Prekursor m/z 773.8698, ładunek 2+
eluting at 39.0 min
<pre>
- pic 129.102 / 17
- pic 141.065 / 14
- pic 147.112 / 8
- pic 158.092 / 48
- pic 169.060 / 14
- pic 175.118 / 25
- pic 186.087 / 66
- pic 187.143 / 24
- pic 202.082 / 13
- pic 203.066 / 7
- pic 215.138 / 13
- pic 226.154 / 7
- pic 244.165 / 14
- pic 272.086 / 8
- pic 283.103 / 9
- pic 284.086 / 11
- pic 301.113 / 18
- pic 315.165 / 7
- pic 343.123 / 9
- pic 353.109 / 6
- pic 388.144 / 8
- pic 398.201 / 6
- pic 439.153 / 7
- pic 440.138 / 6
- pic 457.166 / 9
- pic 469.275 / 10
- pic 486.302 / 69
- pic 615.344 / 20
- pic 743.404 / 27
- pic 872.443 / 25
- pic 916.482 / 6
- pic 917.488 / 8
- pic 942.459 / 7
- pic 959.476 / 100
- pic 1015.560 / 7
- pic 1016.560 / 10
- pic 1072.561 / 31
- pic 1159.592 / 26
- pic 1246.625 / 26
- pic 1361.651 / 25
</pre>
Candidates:
- NADSSLSEQEPTLR, firm, 99%
PTMs: none | Calculated monoisotopic mass: 1545.7271 Da | From protein: Eukaryotic translation initiation factor 3 subunit I (eIF3i, O02195) | Protein positions: 129-142 | Organism: Drosophila melanogaster
Peak labels:
<pre>
- pic 129.102 / 17 ?
- pic 141.065 / 14 ?
- pic 147.112 / 8 ?
- pic 158.092 / 48 a2
- pic 169.060 / 14 b2-NH3
- pic 175.118 / 25 y1
- pic 186.087 / 66 b2
- pic 187.143 / 24 internal TL-CO
- pic 202.082 / 13 ?
- pic 203.066 / 7 internal DS
- pic 215.138 / 13 internal TL
- pic 226.154 / 7 ?
- pic 244.165 / 14 ?
- pic 272.086 / 8 ?
- pic 283.103 / 9 b3-H2O
- pic 284.086 / 11 b3-NH3
- pic 301.113 / 18 b3
- pic 315.165 / 7 ?
- pic 343.123 / 9 ?
- pic 353.109 / 6 ?
- pic 388.144 / 8 b4
- pic 398.201 / 6 ?
- pic 439.153 / 7 ?
- pic 440.138 / 6 ?
- pic 457.166 / 9 b5-H2O
- pic 469.275 / 10 y4-NH3
- pic 486.302 / 69 y4
- pic 615.344 / 20 y5
- pic 743.404 / 27 y6
- pic 872.443 / 25 y7
- pic 916.482 / 6 ?
- pic 917.488 / 8 ?
- pic 942.459 / 7 y8-NH3
- pic 959.476 / 100 y8
- pic 1015.560 / 7 ?
- pic 1016.560 / 10 ?
- pic 1072.561 / 31 y9
- pic 1159.592 / 26 y10
- pic 1246.625 / 26 y11
- pic 1361.651 / 25 y12
</pre>

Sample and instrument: Species: Drosophila melanogaster. Protein digestion was performed with trypsin. Peptides were fragmented with HCD and the spectra were recorded on Q Exactive.